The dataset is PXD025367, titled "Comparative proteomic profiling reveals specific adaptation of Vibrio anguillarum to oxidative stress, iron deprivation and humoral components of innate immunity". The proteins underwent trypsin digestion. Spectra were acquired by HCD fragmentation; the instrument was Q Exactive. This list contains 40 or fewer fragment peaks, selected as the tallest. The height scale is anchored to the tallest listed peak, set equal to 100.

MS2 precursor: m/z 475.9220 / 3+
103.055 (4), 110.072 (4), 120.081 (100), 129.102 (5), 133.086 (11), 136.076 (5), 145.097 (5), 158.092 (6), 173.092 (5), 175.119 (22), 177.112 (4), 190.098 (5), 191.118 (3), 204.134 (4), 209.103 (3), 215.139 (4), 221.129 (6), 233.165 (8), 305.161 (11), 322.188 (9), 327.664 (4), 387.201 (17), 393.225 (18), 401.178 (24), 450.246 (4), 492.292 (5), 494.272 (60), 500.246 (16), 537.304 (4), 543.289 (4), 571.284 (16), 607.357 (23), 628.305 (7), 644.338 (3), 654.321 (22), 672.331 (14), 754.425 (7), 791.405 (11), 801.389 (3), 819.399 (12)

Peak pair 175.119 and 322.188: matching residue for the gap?
A difference of 147.069 is observed; it matches phenylalanine (F), residue mass 147.068.

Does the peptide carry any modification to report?
The answer is no.

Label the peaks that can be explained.
y1 at 175.119, y2 at 322.188, y3 at 393.225, y4 at 494.272, y5 at 607.357, y6 at 754.425, b3 at 401.178, b4 at 500.246, b5 at 571.284, b6 at 672.331, b7 at 819.399, y1-17 at 158.092, y2-17 at 305.161, b6-18 at 654.321, b6-18^2+ at 327.664, b7-18 at 801.389, a5 at 543.289, a6 at 644.338, a7 at 791.405, internal-AT-28 at 145.097, internal-AT at 173.092, internal-IT at 215.139, imm F at 120.081

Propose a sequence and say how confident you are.
REDVATFITAFR - very strong, 99%

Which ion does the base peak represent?
Identity of m/z 120.081: imm F - the immonium ion of phenylalanine.